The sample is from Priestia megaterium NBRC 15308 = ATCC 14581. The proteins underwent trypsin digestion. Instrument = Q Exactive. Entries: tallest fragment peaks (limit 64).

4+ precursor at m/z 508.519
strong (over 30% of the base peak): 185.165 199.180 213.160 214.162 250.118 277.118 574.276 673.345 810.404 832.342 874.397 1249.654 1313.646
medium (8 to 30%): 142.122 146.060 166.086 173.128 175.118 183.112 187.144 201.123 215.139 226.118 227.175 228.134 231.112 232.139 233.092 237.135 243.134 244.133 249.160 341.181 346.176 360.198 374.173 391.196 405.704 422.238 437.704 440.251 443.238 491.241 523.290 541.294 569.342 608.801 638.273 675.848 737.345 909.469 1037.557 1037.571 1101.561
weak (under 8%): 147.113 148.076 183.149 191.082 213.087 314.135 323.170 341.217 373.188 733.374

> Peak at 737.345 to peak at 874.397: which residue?
With a residue mass of 137.059, histidine (H) matches the gap of 137.052.

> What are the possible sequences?
LLNYITPDKVHVM[+15.9949]MQGR [0.95]

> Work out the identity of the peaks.
175.12 → y1
199.18 → a2
227.18 → b2
232.14 → y2
314.14 → int(TPD)
341.18 → int(PDK)
341.22 → b3
360.20 → y3
391.20 → int(LNY)
405.70 → y7-CH4SO++
437.70 → y7++
440.25 → int(PDKV)
491.24 → y4
574.28 → y5-CH4SO
608.80 → y10++
638.27 → y5
673.35 → y6-CH4SO
737.35 → y6
810.40 → y7-CH4SO
874.40 → y7
909.47 → y8-CH4SO
1037.57 → y9-CH4SO
1101.56 → y9
1313.65 → y11